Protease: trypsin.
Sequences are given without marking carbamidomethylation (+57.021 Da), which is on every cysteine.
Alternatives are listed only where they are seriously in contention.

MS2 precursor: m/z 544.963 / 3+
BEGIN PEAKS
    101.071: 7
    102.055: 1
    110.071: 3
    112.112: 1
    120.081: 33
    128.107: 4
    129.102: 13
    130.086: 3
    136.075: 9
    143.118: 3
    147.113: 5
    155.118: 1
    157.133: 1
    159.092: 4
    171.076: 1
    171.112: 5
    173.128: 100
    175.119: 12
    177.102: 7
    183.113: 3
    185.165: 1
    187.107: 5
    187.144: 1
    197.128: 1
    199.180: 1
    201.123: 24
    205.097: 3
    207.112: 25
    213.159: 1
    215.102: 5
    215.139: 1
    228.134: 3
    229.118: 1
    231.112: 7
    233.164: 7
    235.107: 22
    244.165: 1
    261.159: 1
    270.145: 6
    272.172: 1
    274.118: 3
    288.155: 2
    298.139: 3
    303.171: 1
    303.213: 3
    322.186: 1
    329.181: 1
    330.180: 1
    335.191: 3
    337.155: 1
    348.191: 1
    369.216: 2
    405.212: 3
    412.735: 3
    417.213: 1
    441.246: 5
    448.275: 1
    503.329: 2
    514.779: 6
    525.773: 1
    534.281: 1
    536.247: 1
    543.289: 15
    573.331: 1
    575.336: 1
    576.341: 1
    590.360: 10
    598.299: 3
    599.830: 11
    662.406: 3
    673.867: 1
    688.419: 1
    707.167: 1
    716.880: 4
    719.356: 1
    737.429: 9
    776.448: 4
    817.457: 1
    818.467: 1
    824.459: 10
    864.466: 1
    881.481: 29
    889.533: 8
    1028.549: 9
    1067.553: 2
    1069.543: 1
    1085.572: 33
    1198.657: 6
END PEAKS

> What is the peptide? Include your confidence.
TVSFIGFGSFSTVKR (confidence 0.99)

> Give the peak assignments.
175.119	y(1)
303.213	y(2)
503.329	y(4)
590.360	y(5)
737.429	y(6)
369.216	y(6)²⁺
824.459	y(7)
412.735	y(7)²⁺
881.481	y(8)
441.246	y(8)²⁺
1028.549	y(9)
514.779	y(9)²⁺
1085.572	y(10)
543.289	y(10)²⁺
1198.657	y(11)
599.830	y(11)²⁺
716.880	y(13)²⁺
201.123	b(2)
288.155	b(3)
573.331	y(5)-NH3
1067.553	y(10)-H2O
534.281	y(10)-H2O²⁺
183.113	b(2)-H2O
270.145	b(3)-H2O
417.213	b(4)-H2O
173.128	a(2)
143.118	IG-CO internal
171.112	IG internal
177.102	GF-CO internal
187.107	VS internal
205.097	GF internal
207.112	SF-CO internal
233.164	FI-CO internal
235.107	SF internal
261.159	FI internal
330.180	SFI-H2O internal
348.191	SFI internal
405.212	SFIG internal
120.081	immonium F

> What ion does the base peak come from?
The peak at m/z 173.128 belongs to a(2), i.e. the first 2 residues (TV), charge 1+, minus CO.

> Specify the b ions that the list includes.
b2 and b3.

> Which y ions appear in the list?
y1, y2, y4, y5, y6, y7, y8, y9, y10, y11 and y13.

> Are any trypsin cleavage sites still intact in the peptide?
Yes, 1: after K14.